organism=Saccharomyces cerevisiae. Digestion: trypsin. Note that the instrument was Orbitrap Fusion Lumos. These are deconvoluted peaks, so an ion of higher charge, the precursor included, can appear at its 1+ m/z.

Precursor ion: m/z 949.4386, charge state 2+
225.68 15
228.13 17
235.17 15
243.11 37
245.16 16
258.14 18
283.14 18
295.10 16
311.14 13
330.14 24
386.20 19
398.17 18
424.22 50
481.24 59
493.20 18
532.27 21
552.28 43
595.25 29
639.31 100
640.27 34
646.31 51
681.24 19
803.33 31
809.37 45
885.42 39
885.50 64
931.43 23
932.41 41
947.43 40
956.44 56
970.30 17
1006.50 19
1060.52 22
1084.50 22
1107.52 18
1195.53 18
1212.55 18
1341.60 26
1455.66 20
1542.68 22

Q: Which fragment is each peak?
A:
y7: 956.44
y5: 646.31
y6: 809.37
y10: 1341.60
NQS internal: 330.14
y8: 1084.50
y12: 1542.68
y4: 532.27
y11: 1455.66
y3-H2O: 386.20
y9: 1212.55
y2-H2O: 258.14
y9-NH3: 1195.53
b2: 228.13

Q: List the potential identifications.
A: LNQSNEQQFYNQQEK
Confidence: 0.99

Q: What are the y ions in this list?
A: y4, y5, y6, y7, y8, y9, y10, y11 and y12.

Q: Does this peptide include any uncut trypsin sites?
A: Zero.

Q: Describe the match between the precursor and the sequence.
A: That is an error of +1.3 ppm, since the calculated m/z is 949.4374.